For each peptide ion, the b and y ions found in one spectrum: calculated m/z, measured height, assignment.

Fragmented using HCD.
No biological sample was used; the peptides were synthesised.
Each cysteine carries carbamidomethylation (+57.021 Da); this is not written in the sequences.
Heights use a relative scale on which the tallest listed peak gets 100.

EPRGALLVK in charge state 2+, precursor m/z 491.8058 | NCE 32
> 427.285		100 "y8^2+"
> 737.430		48 "b7"
> 147.113		44 "y1"
> 624.346		23 "b6"
> 246.181		20 "y2"
> 836.499		17 "b8"
> 369.219		5 "b7^2+"
> 359.265		3 "y3"
> 312.677		2 "b6^2+"
> 511.262		2 "b5"
> 600.408		2 "y6"
> 383.204		1 "b3"

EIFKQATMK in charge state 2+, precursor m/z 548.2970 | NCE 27
> 853.460		100 "y7"
> 427.234		61 "y7^2+"
> 706.392		40 "y6"
> 147.113		38 "y1"
> 578.297		30 "y5"
> 243.134		27 "b2"
> 483.776		19 "y8^2+"
> 949.481		17 "b8"
> 450.238		15 "y4"
> 278.153		12 "y2"
> 379.201		9 "y3"
> 818.441		9 "b7"
> 717.393		5 "b6"
> 390.202		4 "b3"

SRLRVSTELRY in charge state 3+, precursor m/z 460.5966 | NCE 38
> 451.266		100 "y3"
> 465.262		90 "b8^2+"
> 568.825		38 "y9^2+"
> 580.309		34 "y4"
> 257.166		31 "b4^2+"
> 768.389		31 "y6"
> 681.357		24 "y5"
> 182.081		21 "y1"
> 521.804		21 "b9^2+"
> 244.140		14 "b2"
> 867.457		14 "y7"
> 400.741		10 "b7^2+"
> 338.182		7 "y2"
> 512.283		7 "y8^2+"
> 357.224		3 "b3"

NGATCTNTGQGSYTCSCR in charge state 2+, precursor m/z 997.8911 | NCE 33
> 990.377		100 "y8"
> 1175.457		81 "y10"
> 683.260		47 "y5"
> 1276.505		44 "y11"
> 243.109		36 "b3"
> 1390.547		36 "y12"
> 582.212		34 "y4"
> 846.323		30 "y6"
> 933.355		29 "y7"
> 1491.595		29 "y13"
> 1118.435		25 "y9"
> 422.182		23 "y3"
> 344.156		22 "b4"
> 172.072		21 "b2"
> 1651.626		11 "y14"
> 175.119		10 "y1"
> 335.150		9 "y2"
> 504.187		4 "b5"
> 605.235		4 "b6"
> 719.278		4 "b7"
> 820.325		4 "b8"
> 746.301		3 "y13^2+"
> 877.347		2 "b9"
> 1752.673		2 "y15"
> 876.840		1 "y15^2+"
> 1005.405		1 "b10"

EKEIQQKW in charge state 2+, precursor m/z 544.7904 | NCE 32
> 205.097		100 "y1"
> 831.436		57 "y6"
> 333.192		45 "y2"
> 387.187		41 "b3"
> 702.393		36 "y5"
> 480.269		28 "y7^2+"
> 461.251		25 "y3"
> 884.484		25 "b7"
> 589.309		20 "y4"
> 756.389		16 "b6"
> 258.145		14 "b2"
> 628.330		9 "b5"

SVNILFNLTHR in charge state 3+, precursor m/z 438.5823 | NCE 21
> 564.320		100 "y9^2+"
> 187.108		27 "b2"
> 450.756		25 "y7^2+"
> 900.505		17 "y7"
> 787.421		16 "y6"
> 507.298		12 "y8^2+"
> 901.514		10 "b8"
> 640.353		9 "y5"
> 394.214		8 "y6^2+"
> 413.226		8 "y3"
> 788.430		8 "b7"
> 301.151		7 "b3"
> 414.235		4 "b4"
> 526.310		4 "y4"
> 175.119		3 "y1"
> 312.178		3 "y2"
> 613.854		3 "y10^2+"
> 320.680		2 "y5^2+"
> 527.319		1 "b5"

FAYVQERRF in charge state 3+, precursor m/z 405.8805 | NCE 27
> 499.264		100 "y7^2+"
> 534.783		100 "y8^2+"
> 417.733		10 "y6^2+"
> 219.113		6 "b2"
> 478.288		3 "y3"
> 239.648		2 "y3^2+"
> 368.198		2 "y5^2+"

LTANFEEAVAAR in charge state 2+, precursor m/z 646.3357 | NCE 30
> 745.384		100 "y7"
> 1077.532		75 "y10"
> 892.452		66 "y8"
> 616.341		62 "y6"
> 1006.495		53 "y9"
> 487.299		40 "y5"
> 215.139		39 "b2"
> 317.193		34 "y3"
> 416.262		18 "y4"
> 400.219		12 "b4"
> 1178.580		12 "y11"
> 175.119		10 "y1"
> 246.156		9 "y2"
> 547.287		7 "b5"
> 446.730		4 "y8^2+"
> 539.270		3 "y10^2+"
> 589.794		3 "y11^2+"
> 286.176		2 "b3"
> 503.751		2 "y9^2+"

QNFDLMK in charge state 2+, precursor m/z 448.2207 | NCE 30
> 147.113		100 "y1"
> 278.153		61 "y2"
> 653.333		53 "y5"
> 391.237		52 "y3"
> 506.264		50 "y4"
> 767.376		19 "y6"
> 243.109		5 "b2"
> 327.170		3 "y5^2+"
> 618.288		3 "b5"
> 749.329		2 "b6"

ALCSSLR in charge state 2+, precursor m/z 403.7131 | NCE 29
> 622.298		100 "y5"
> 462.267		36 "y4"
> 185.128		12 "b2"
> 175.119		11 "y1"
> 375.235		9 "y3"
> 311.652		8 "y5^2+"
> 735.382		4 "y6"
> 288.203		2 "y2"
> 345.159		2 "b3"
> 368.195		2 "y6^2+"

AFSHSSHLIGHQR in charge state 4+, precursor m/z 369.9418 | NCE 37
> 497.258		100 "y4"
> 610.342		68 "y5"
> 175.119		34 "y1"
> 723.426		24 "y6"
> 303.178		21 "y2"
> 440.236		14 "y3"
> 220.622		9 "y3^2+"
> 249.133		5 "y4^2+"
> 305.675		5 "y5^2+"
> 430.746		5 "y7^2+"
> 219.113		4 "b2"
> 1034.549		4 "y9"
> 860.485		3 "y7"
> 947.517		3 "y8"
> 517.778		1 "y9^2+"

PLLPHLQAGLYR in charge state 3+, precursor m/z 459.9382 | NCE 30
> 527.793		100 "y9^2+"
> 479.267		59 "y8^2+"
> 707.383		48 "y6"
> 579.325		39 "y5"
> 820.468		39 "y7"
> 211.144		26 "b2"
> 584.335		24 "y10^2+"
> 279.674		20 "b5^2+"
> 508.288		18 "y4"
> 558.340		12 "b5"
> 1054.579		12 "y9"
> 640.877		10 "y11^2+"
> 957.526		9 "y8"
> 175.119		8 "y1"
> 451.266		7 "y3"
> 400.245		6 "b7^2+"
> 324.228		5 "b3"
> 336.216		5 "b6^2+"
> 421.281		5 "b4"
> 338.182		4 "y2"
> 671.424		2 "b6"